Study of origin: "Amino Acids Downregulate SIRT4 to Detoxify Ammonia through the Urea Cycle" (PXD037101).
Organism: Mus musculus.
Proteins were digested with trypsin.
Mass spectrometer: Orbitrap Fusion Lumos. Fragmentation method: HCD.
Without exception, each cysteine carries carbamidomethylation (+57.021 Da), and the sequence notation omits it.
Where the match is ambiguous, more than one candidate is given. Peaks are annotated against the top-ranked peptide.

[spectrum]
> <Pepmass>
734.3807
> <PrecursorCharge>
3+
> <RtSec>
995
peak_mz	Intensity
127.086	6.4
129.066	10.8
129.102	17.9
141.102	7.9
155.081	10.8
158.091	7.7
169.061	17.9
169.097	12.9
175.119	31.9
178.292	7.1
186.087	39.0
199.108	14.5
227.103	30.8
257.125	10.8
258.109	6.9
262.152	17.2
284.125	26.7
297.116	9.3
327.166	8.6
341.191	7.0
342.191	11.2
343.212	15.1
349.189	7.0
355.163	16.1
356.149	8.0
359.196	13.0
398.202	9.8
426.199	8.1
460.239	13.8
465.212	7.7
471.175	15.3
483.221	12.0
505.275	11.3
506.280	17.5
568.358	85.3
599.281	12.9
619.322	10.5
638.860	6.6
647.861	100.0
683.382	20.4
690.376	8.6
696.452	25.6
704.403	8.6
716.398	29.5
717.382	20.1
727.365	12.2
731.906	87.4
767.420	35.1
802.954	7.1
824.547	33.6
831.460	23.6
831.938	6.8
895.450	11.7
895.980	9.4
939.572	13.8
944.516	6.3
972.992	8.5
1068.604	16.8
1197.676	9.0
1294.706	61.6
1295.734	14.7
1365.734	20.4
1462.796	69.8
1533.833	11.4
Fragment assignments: 647.86 = y11++; 731.91 = y13++; 568.36 = y5; 1462.80 = y13; 1294.71 = y11; 186.09 = b2; 767.42 = y14++; 824.55 = y7; 175.12 = y1; 227.10 = int(PE); 284.13 = int(GPE); 696.45 = y6; 831.46 = y16++; 683.38 = y12++; 1365.73 = y12; 169.06 = b2-NH3; 1068.60 = y9; 355.16 = int(AGPE); 471.18 = int(PEED); 343.21 = y3; 199.11 = int(PE-CO); 939.57 = y8; 169.10 = int(AP); 727.37 = int(PEEDKK); 1533.83 = y14; 129.07 = int(AG); 155.08 = int(GP); 257.13 = b3; 895.98 = y17++; 297.12 = b4-NH3; 1197.68 = y10; 972.99 = y19++; 426.20 = int(PEGAA); 141.10 = int(AP-CO); 158.09 = a2; 802.95 = y15++; 258.11 = int(EGA); 638.86 = y11-H2O++; 127.09 = int(GP-CO); 944.52 = y18++
Assignment: GQAGPEGAAPAPEEDKKPKPAR (prob. 0.99)
Mods: none; Intensity explained: 77%; Bonds covered: 18 of 21; Species: Mus musculus; Neutral mass: 2200.120 Da; Order not shown by the fragments: G1-Q2, P18-K19, P20-A21